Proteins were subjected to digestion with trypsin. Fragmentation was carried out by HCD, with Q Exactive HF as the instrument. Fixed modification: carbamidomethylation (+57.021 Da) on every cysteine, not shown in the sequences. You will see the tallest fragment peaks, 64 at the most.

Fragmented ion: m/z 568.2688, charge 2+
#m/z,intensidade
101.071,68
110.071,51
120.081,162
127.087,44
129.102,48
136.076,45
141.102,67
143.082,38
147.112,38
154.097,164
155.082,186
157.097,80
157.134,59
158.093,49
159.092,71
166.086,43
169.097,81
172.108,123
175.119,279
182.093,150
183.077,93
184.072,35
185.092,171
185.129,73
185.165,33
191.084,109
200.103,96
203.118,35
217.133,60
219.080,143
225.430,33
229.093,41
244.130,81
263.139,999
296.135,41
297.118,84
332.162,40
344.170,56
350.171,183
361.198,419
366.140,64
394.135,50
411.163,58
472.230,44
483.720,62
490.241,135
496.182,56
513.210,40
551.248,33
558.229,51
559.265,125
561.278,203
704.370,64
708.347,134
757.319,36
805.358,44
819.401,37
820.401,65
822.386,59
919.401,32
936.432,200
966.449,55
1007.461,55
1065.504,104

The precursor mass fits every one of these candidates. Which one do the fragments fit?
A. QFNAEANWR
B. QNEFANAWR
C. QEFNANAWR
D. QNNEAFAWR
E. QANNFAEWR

E, that is, QANNFAEWR.

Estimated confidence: 99%
Ion assignments: 101.071 (a(1)), 120.081 (Imm-F), 158.093 (y(1)-NH3), 159.092 (Imm-W), 172.108 (a(2)), 175.119 (y(1)), 182.093 (b(2)-H2O), 183.077 (b(2)-NH3), 200.103 (b(2)), 229.093 (NN internal), 296.135 (b(3)-H2O), 297.118 (b(3)-NH3), 344.170 (y(2)-NH3), 361.198 (y(2)), 411.163 (b(4)-NH3), 472.230 (y(3)-H2O), 490.241 (y(3)), 558.229 (b(5)-NH3), 559.265 (precursor-H2O^2), 561.278 (y(4)), 708.347 (y(5)), 757.319 (b(7)-H2O), 805.358 (y(6)-NH3), 822.386 (y(6)), 919.401 (y(7)-NH3), 936.432 (y(7)), 1007.461 (y(8))